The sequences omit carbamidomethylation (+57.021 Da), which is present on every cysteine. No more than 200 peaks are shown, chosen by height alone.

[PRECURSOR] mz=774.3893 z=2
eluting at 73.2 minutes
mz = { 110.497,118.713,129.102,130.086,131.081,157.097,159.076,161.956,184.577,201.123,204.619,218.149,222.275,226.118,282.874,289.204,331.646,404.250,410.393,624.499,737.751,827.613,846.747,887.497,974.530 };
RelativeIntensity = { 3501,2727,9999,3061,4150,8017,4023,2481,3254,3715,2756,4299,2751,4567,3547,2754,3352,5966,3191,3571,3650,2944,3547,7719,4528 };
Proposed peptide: GVSAGSDSPSWISVAK
Confidence: 0.90
Modifications: none
Formula: C67H106N18O24
Theoretical neutral mass: 1546.7627 Da
Explained intensity: 58%
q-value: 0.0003
Source protein: Probable serine/threonine-protein kinase kinX (zgc:66433, A0A671Y4C1)
Organism: Sparus aurata
Measured neutral mass: 1546.764 Da
Order not fixed by the main ion series: G1-V2, S3-D7, P9-I12, S13-V14, A15-K16
Ion assignments:
mz,ion
129.102,a2
157.097,b2
887.497,y8
404.250,y4
226.118,b3-H2O
974.530,y9
218.149,y2
131.081,internal SA-CO
159.076,internal SA
201.123,y2-NH3
130.086,y1-NH3

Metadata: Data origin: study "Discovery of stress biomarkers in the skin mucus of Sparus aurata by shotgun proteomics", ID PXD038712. The specimen is from Sparus aurata. Skin mucus diluted, solubilised with DTT/EDTA buffer, cleaned up with a 2D clean-up kit, SP3 preparation, trypsin/LysC digestion; nanoLC C18 (50 cm) on Q Exactive, positive DDA top-10 HCD. Conditions of this sample: material: skin mucus; treatment: hypoxia. Peptides were produced with trypsin as the protease. Spectrometer: Q Exactive.